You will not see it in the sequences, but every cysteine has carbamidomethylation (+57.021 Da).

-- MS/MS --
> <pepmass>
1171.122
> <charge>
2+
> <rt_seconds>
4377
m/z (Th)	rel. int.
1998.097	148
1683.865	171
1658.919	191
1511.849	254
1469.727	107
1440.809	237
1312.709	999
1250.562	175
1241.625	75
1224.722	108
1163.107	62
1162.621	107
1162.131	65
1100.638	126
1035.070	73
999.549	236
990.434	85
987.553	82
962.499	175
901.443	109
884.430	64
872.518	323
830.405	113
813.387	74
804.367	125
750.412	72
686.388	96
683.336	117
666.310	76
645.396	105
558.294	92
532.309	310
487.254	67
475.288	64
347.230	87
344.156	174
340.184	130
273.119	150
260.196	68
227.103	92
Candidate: ASNAPELFAKPDIDGGLIGGASLK
Certainty: 99%
Modifications: none | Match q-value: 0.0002 | Protein match: Triosephosphate isomerase (tpiA_2, D8DVS6) | Order not shown by the fragments: A1-N3, P5-L7, P11-D12, G15-L17, L23-K24
Ion assignments:
- y14, 1312.709
- y10, 872.518
- y6, 532.309
- y16, 1511.849
- y15, 1440.809
- y20²⁺, 999.549
- y17, 1658.919
- b20²⁺, 962.499
- b4, 344.156
- b3, 273.119
- y20, 1998.097
- internal PEL, 340.184
- y12, 1100.638
- b7, 683.336
- b8, 830.405
- b9, 901.443
- parent-NH3²⁺, 1162.621
- b14, 1469.727
- y7, 645.396
- internal PELFAK, 686.388
- internal PELFA, 558.294
- internal PE, 227.103
- y3, 347.230
- y11, 987.553
- b7-NH3, 666.310
- b12, 1241.625
- b8-NH3, 813.387
- y21²⁺, 1035.070
- y2, 260.196
- internal PELF, 487.254
- parent-H2O²⁺, 1162.131
- y5, 475.288
- b9-NH3, 884.430

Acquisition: The sample analysed here came from Segatella baroniae B14. Recorded for this sample: strain: B14; material: cells; medium: M2-B. Protein cleavage by trypsin. MS instrument: Q Exactive HF | fragmentation: HCD.